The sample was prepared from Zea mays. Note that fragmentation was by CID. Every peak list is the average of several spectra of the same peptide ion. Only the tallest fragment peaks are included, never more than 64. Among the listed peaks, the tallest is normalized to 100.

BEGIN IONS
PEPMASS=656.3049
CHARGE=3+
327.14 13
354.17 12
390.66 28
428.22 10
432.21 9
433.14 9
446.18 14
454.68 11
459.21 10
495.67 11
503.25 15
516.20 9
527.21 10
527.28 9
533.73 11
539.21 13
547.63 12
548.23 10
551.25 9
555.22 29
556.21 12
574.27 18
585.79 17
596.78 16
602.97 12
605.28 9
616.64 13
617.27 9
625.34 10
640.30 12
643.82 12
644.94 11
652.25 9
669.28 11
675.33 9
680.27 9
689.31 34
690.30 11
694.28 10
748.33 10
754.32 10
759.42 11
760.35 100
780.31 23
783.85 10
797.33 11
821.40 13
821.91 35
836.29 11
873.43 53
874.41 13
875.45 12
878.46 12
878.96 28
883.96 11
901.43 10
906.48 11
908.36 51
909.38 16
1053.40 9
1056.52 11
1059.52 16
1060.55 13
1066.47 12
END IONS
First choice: GSHGSEPQQWLADAAADAR
ID confidence: confident
Elemental formula: C82H123N27O30
Cleavages seen: 10 of 18
Fragment assignments:
  432.21 y4
  503.25 y5
  574.27 y6
  689.31 y7
  760.35 y8
  873.43 y9
  1059.52 y10
  555.22 b6
  652.25 b7
  780.31 b8
  390.66 b8^2
  908.36 b9
  454.68 b9^2
  428.22 y9-H2O^2
  446.18 b9-NH3^2
  539.21 b10-NH3^2
  527.21 a6
  354.17 int. PQQ
  909.38 b9 M+1